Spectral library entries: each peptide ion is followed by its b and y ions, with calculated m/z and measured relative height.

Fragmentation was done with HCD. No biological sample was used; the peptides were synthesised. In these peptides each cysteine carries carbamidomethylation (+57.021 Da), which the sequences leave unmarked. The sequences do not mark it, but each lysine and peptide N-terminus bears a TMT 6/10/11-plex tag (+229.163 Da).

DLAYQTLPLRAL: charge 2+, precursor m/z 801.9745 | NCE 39
203.1390 3 y2
345.1971 100 b1
359.2401 7 y3
456.2873 7 y8^2
458.2812 39 b2
529.3184 67 b3
569.3770 34 y5
682.4610 10 y6
692.3817 39 b4
700.9086 17 b10^2
736.4271 4 b11^2
783.5087 12 y7
820.4402 30 b5
911.5673 15 y8
921.4879 40 b6
1034.5720 20 b7
1074.6306 18 y9
1145.6677 23 y10
1258.7518 30 y11

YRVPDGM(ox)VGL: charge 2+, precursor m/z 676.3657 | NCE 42
132.1019 14 y1
189.1234 22 y2
288.1918 3 y3
393.2336 7 b1
430.7450 100 b5^2
459.2558 38 b6^2
532.7734 13 b7^2
549.3347 12 b2
582.3077 1 b8^2
610.8184 2 b9^2
648.4031 4 b3
745.4558 2 b4
860.4828 14 b5
917.5042 13 b6
1064.5397 2 b7

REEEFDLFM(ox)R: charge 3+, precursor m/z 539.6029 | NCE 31
175.1190 40 y1
193.6393 4 b1^2
258.1606 19 b2^2
322.1544 6 y2
322.6819 42 b3^2
349.1705 2 y5^2
387.2032 56 b4^2
460.7374 15 b5^2
469.2228 23 y3
574.7929 100 b7^2
582.3068 42 y4
648.3271 96 b8^2
697.3338 19 y5
721.8448 23 b9^2
773.3991 2 b4
844.4022 12 y6
973.4448 4 y7
1035.4945 8 b6
1102.4874 2 y8
1148.5785 4 b7

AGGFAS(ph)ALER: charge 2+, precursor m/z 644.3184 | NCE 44
175.1190 100 y1
301.2073 35 b1
304.1616 9 y2
358.2288 19 b2
415.2502 26 b3
417.2456 5 y3
488.2827 23 y4
562.3187 36 b4
633.3558 11 b5

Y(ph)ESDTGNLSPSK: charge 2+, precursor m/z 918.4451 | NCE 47
376.2757 70 y1
463.3078 28 y2
473.1999 68 b1
560.3605 100 y3
602.2424 39 b2
647.3926 35 y4
689.2745 13 b3
760.4766 5 y5
804.3015 62 b4
874.5195 2 y6
905.3491 6 b5
931.5410 3 y7
962.3705 7 b6
1076.4135 26 b7
1189.4976 2 b8

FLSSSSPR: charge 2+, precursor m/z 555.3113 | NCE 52
175.1190 91 y1
272.1717 37 y2
359.2037 10 y3
377.2386 100 b1
446.2358 10 y4
490.3227 51 b2
533.2678 5 y5
577.3547 37 b3
620.2998 12 y6
664.3867 20 b4

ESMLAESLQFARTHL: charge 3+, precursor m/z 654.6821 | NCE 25
269.1608 38 y2
372.7112 12 y6^2
436.7405 25 y7^2
577.2853 12 b3
597.3467 62 y5
601.3198 12 y10^2
690.3694 38 b4
744.4152 100 y6
761.4065 50 b5
796.9188 50 b12^2
847.4427 88 b13^2
872.4737 100 y7
890.4491 50 b6
977.4811 50 b7
985.5578 25 y8

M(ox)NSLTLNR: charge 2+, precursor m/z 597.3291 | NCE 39
175.1190 100 y1
289.1619 12 y2
377.2056 7 b1
402.2459 10 y3
491.2485 4 b2
503.2936 11 y4
578.2806 10 b3
616.3777 10 y5
691.3646 7 b4
703.4097 10 y6
792.4123 9 b5
817.4526 29 y7
905.4964 2 b6
1019.5393 2 b7

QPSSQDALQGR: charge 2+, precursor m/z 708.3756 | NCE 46
175.1190 42 y1
232.1404 18 y2
358.2288 88 b1
360.1990 12 y3
455.2816 3 b2
473.2831 9 y4
542.3136 16 b3
544.3202 100 y5
629.3456 10 b4
659.3471 7 y6
757.4042 4 b5
787.4057 3 y7
872.4312 35 b6
874.4377 8 y8
943.4683 11 b7
961.4697 9 y9
1056.5522 2 b8
1058.5225 26 y10

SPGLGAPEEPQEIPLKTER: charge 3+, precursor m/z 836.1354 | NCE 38
175.1190 31 y1
304.1616 4 y2
317.2022 86 b1
381.7372 2 y4^2
405.2092 8 y3
414.2550 1 b2
471.2765 21 b3
486.8056 34 y6^2
543.3477 24 y7^2
584.3605 22 b4
607.8690 3 y8^2
641.3820 55 b5
671.8983 4 y9^2
712.4191 100 b6
720.4246 57 y10^2
762.4671 3 y4
784.9459 6 y11^2
809.4719 1 b7
849.4672 1 y12^2
875.5512 3 y5
897.9936 16 y13^2
933.5121 2 y14^2
938.5145 17 b8
962.0229 3 y15^2
972.6039 59 y6
1018.5649 1 y16^2
1067.5570 26 b9
1085.6880 12 y7
1095.6021 5 y18^2
1166.6437 2 b18^2
1214.7306 8 y8
1342.7892 4 y9
1421.7109 2 b12
1439.8419 20 y10
1568.8845 1 y11
1794.9799 1 y13

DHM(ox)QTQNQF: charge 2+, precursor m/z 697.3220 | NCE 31
166.0863 5 y1
294.1448 12 y2
345.1971 16 b1
379.1786 20 b4^2
408.1878 9 y3
429.7025 26 b5^2
482.2561 58 b2
493.7318 39 b6^2
550.7532 100 b7^2
614.7825 70 b8^2
629.2914 40 b3
757.3500 46 b4
858.3977 47 b5
986.4563 54 b6
1100.4993 31 b7

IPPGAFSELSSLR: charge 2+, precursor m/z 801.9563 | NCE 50
175.1190 100 y1
288.2030 17 y2
343.2543 55 b1
375.2350 14 y3
440.3070 4 b2
462.2671 16 y4
575.3511 28 y5
594.3813 11 b4
665.4184 13 b5
704.3937 6 y6
791.4258 13 y7
812.4868 1 b6
938.4942 6 y8
1009.5313 3 y9
1066.5527 11 y10
1163.6055 5 y11
1260.6583 2 y12

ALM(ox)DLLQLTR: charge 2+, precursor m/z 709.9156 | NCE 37
175.1190 55 y1
276.1666 9 y2
301.2073 61 b1
389.2507 8 y3
414.2914 32 b2
517.3093 9 y4
561.3268 3 b3
630.3933 10 y5
676.3537 28 b4
743.4774 100 y6
789.4378 19 b5
858.5043 19 y7
902.5219 13 b6
1005.5397 3 y8
1030.5804 9 b7
1118.6238 3 y9
1143.6646 2 b8
1244.7122 2 b9

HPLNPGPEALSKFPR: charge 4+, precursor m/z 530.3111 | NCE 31
175.1190 3 y1
184.1182 2 b1^2
232.6446 4 b2^2
272.1717 2 y2
289.1866 14 b3^2
346.2081 58 b4^2
367.2291 65 b1
394.7345 8 b5^2
419.2401 3 y3
423.2452 10 b6^2
425.2537 19 y9^3
432.2687 4 y5^2
444.2609 1 y10^3
464.2819 4 b2
476.6118 50 y11^3
488.8107 6 y6^2
514.6261 3 y12^3
524.3292 16 y7^2
577.3660 18 b3
584.6717 2 y14^3
588.8505 10 y8^2
637.3770 76 y9^2
665.8876 47 y10^2
691.4089 35 b4
714.4141 100 y11^2
771.4355 26 y12^2
827.9775 1 y13^2
845.4831 3 b6
863.5300 1 y5
976.6141 1 y6
1273.7466 1 y9